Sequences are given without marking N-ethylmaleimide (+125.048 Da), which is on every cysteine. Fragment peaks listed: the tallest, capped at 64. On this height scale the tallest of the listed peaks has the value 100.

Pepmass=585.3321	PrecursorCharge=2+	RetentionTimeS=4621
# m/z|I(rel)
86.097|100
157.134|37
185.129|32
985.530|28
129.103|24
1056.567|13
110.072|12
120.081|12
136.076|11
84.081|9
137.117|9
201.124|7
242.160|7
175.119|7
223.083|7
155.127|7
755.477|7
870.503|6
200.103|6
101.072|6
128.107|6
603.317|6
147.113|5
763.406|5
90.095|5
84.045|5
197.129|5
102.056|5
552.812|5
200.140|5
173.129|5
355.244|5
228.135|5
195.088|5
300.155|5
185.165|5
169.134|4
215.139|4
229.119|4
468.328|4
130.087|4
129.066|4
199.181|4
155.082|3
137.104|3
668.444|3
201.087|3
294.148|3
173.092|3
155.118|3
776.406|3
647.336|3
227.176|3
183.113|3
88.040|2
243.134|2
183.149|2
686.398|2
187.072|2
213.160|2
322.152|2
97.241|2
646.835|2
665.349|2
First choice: LADDSSLLLSK[+8.0142]
Est. probability: 99%
Next best: n/a
Molecular formula: C44[13C]6H88N10[15N]2O19
Mass error: +5.6 ppm
Measured neutral mass: 1168.650 Da
Residues whose order the peaks leave open: S6-L7
Fragment ions: 155.127 = y(1) | 242.160 = y(2) | 355.244 = y(3) | 468.328 = y(4) | 668.444 = y(6) | 755.477 = y(7) | 870.503 = y(8) | 985.530 = y(9) | 1056.567 = y(10) | 185.129 = b(2) | 300.155 = b(3) | 137.117 = y(1)-H2O | 157.134 = a(2) | 173.129 = internal SL-CO | 183.113 = internal SL-H2O | 187.072 = internal AD | 199.181 = internal LL-CO | 201.124 = internal SL | 227.176 = internal LL | 86.097 = imm(L/I) | 88.040 = imm(D)

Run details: The specimen is from Drosophila melanogaster. Sample details: strain: S2R+; material: cells; silac mix: Hakai knockdown (heavy) vs lacZ control knockdown (light), forward. Proteolytic enzyme: trypsin. Run on Q Exactive Plus, fragmented with HCD.